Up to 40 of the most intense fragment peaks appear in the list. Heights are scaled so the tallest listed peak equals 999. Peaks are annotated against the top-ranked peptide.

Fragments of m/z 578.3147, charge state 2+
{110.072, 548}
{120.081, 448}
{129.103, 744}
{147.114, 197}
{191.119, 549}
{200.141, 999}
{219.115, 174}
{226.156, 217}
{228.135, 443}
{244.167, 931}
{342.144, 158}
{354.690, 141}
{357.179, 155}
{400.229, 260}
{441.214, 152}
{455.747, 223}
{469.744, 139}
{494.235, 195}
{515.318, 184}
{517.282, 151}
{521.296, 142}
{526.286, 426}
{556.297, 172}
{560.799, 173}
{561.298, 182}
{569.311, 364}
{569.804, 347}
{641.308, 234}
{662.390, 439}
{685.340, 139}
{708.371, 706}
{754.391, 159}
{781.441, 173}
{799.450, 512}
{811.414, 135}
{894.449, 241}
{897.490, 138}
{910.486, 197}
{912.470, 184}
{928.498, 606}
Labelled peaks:
- y1 +K, 147.114
- y2 +P, 244.167
- y5 +LGT, 515.318
- y6 +F, 662.390
- y7 +H, 799.450
- y7^2, 400.229
- y8 +E, 928.498
- y9^2 +L, 521.296
- b2 +NL, 228.135
- b3 +E, 357.179
- b4 +H, 494.235
- b5 +F, 641.308
- b6 +L, 754.391
- b7 +G, 811.414
- b8 +T, 912.470
- y1-18, 129.103
- y2-18, 226.156
- y7-18, 781.441
- y8-18, 910.486
- y8-18^2, 455.747
- b8-18, 894.449
- a2, 200.141
- parent-18^2, 569.311
- parent-17^2, 569.804
- H immonium, 110.072
- F immonium, 120.081
Interpretation: NLEHFLGTPK
Assignment confidence: secure, 99%
Other contenders: -
Modifications: none | Elemental formula: C53H82N14O15 | Calculated monoisotopic mass: 1154.6084 Da | Explained intensity: 73% | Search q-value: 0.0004 | From protein: Lon protease (lon, A0A1M6FKV4) | Measured neutral mass: 1154.615 Da | Order taken from the database: none

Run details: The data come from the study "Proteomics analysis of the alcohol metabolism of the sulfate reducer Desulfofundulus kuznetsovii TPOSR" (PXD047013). Sample organism: Desulfofundulus sp. TPOSR. Sample details: strain: TPOSR (DSM 110707); genome: GCF_011393055.1; material: cells; time: mid-exponential phase. The proteins underwent trypsin digestion. Tandem mass spectra were obtained on Orbitrap Exploris 480 by means of HCD fragmentation.